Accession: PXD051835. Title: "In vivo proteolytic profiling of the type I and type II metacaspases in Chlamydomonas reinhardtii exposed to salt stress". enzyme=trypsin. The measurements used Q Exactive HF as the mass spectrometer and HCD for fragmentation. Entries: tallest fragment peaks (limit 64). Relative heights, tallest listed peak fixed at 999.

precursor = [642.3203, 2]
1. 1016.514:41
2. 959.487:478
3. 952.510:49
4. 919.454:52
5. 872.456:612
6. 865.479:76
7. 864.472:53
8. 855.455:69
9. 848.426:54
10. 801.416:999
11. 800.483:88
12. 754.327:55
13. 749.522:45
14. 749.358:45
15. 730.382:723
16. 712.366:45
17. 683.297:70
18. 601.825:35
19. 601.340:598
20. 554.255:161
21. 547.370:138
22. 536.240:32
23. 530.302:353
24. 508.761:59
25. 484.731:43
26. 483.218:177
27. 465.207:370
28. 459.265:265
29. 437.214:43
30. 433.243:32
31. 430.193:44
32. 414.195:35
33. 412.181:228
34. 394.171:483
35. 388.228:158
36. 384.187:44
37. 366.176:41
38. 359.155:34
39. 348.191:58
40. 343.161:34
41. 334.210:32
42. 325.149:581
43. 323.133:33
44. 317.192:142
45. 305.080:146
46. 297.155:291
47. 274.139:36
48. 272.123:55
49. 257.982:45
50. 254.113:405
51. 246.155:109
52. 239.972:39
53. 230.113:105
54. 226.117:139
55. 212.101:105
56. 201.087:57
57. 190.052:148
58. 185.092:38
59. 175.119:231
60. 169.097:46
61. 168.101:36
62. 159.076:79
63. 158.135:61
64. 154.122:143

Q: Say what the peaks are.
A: y(1) +R = 175.119, y(2) +A = 246.155, y(3) +A = 317.192, y(4) +A = 388.228, y(5) +A = 459.265, y(6) +A = 530.302, y(7) +A = 601.340, y(8) +E = 730.382, y(9) +A = 801.416, y(10) +A = 872.456, y(11) +S = 959.487, b(3) +(-17.03)-QAA = 254.113, b(4) +A = 325.149, b(5) +S = 412.181, b(6) +A = 483.218, b(7) +A = 554.255, b(8) +E = 683.297, b(9) +A = 754.327, y(8)-H2O = 712.366, b(5)-H2O = 394.171, b(6)-H2O = 465.207, b(7)-H2O = 536.240, a(3) = 226.117, a(4) = 297.155, a(5) = 384.187, int(AS) = 159.076, int(AE) = 201.087, int(AAS-H2O) = 212.101, int(AAS) = 230.113, int(AAE) = 272.123, int(AAEA) = 343.161, int(SAAE) = 359.155

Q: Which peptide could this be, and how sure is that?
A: (-17.03)-QAAASAAEAAAAAAR
Confidence: almost certain
Other candidates: nothing close